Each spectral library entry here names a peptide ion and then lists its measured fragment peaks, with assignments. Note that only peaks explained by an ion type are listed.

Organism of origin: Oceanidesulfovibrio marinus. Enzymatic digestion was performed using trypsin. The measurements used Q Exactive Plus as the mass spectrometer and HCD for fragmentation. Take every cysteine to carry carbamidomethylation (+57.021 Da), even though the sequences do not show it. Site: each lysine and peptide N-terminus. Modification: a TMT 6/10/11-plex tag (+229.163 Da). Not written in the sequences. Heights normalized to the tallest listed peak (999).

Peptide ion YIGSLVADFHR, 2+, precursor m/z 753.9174
* 110.071 : 202 [imm H]
* 120.081 : 85 [imm F]
* 136.075 : 144 [imm Y]
* 175.119 : 689 [y1+]
* 230.170 : 999 [cleaved tag]
* 365.238 : 139 [a1+]
* 393.232 : 362 [b1+]
* 459.245 : 623 [y3+]
* 506.318 : 154 [b2+]
* 744.918 : 97 [precursor-H2O++]
* 745.404 : 163 [precursor-NH3++]
* 763.446 : 76 [b5+]
* 1001.516 : 152 [y9+]
* 1048.585 : 332 [b8+]
* 1114.602 : 134 [y10+]
Certainty: near certain